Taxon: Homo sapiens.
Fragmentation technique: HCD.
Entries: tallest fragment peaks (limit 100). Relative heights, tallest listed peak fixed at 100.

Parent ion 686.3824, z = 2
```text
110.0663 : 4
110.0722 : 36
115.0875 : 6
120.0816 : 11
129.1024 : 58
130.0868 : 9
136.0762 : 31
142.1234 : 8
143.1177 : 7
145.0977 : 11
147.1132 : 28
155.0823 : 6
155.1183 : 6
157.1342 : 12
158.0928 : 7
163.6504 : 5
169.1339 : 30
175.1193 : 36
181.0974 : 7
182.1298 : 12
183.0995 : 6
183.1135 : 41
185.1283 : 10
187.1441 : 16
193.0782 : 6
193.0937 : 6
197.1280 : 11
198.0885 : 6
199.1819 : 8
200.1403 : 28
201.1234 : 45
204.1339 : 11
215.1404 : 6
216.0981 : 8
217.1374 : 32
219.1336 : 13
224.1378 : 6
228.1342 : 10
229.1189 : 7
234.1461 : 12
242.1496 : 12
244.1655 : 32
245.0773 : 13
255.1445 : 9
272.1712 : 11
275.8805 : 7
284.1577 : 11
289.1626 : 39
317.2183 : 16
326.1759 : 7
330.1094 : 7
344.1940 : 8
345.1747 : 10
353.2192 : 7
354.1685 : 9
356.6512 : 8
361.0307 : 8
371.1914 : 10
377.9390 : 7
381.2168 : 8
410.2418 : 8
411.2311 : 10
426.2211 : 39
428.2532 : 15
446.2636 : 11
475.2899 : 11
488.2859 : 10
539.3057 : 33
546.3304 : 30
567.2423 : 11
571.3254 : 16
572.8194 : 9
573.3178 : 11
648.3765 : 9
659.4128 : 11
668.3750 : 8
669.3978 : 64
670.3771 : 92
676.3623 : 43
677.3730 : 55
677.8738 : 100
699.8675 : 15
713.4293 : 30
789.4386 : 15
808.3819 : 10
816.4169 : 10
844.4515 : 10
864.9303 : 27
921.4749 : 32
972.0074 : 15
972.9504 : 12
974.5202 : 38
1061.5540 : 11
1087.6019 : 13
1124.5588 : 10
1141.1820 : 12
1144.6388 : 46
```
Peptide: QVGLGQLHLHGGR
Probability: 99%
PTMs: none; Elemental formula: C59H98N22O16; Monoisotopic mass: 1370.7531 Da; Precursor mass error: -2.1 ppm; Explained intensity: 32%; Bonds covered: 9 of 12; Protein: Protein sel-1 homolog 1 (SEL1L, Q9UBV2); Species: Homo sapiens; Measured neutral mass: 1370.750 Da; Residues the ladder does not order: Q1-V2, G5-Q6
Peak labels: immonium H 110.07, y1-17 158.09, y1 175.12, a2 200.14, b2 228.13, y3 289.16, b4-17 381.22, y4 426.22, y5 539.31, y11^2 572.82, y11^2+i 573.32, y6 676.36, parent-18^2 677.37, parent-17^2 677.87, y7 789.44, y9 974.52, y10 1087.60, y11 1144.64